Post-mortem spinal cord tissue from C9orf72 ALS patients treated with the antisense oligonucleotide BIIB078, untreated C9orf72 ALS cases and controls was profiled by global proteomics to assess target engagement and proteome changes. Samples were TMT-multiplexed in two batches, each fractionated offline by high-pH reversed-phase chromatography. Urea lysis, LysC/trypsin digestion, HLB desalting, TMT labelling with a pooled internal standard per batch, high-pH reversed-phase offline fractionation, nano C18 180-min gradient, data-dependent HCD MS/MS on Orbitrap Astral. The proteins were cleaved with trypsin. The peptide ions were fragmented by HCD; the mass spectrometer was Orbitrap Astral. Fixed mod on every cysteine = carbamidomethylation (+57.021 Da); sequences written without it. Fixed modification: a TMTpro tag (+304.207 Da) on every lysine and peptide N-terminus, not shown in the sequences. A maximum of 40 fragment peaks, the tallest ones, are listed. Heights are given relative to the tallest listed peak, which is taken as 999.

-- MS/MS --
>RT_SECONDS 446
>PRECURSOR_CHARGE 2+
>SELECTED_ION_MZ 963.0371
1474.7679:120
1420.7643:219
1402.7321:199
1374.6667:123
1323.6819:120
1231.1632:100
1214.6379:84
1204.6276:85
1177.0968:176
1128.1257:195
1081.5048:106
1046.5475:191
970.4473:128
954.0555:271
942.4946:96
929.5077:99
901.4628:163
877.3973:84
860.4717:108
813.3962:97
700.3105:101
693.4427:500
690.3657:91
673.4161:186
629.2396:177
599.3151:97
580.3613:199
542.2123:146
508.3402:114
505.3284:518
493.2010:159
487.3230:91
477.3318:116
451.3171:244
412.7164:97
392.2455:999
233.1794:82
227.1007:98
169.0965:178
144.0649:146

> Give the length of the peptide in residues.
12 residues long.

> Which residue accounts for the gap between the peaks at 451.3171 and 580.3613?
The gap amounts to 129.0442; the matching residue is glutamate (E) at residue mass 129.0426.

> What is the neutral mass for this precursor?
1924.060 Da, from (m/z − 1.00728) × 2.

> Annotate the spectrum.
451.32 [y1 +K], 580.36 [y2 +E], 693.44 [y3 +L], 1323.68 [y9], 1420.76 [y10 +P], 392.25 [b1 +S], 505.33 [b2 +L], 673.42 [b4 +PA], 1046.55 [b7 +EED], 1474.77 [b11], 1402.73 [y10-H2O], 487.32 [b2-H2O], 1214.64 [b9-H2O], 477.33 [a2], 169.10 [internal PA], 629.24 [internal PAEEDS]

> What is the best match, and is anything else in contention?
{"SLPAEEDSVLEK": "secure"}

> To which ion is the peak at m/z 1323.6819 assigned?
Ion y9 is the peak at m/z 1323.6819: the last 9 residues (AEEDSVLEK), charge 1+.

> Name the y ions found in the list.
y1, y2, y3, y9 and y10.

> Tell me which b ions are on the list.
b1, b2, b4, b7 and b11.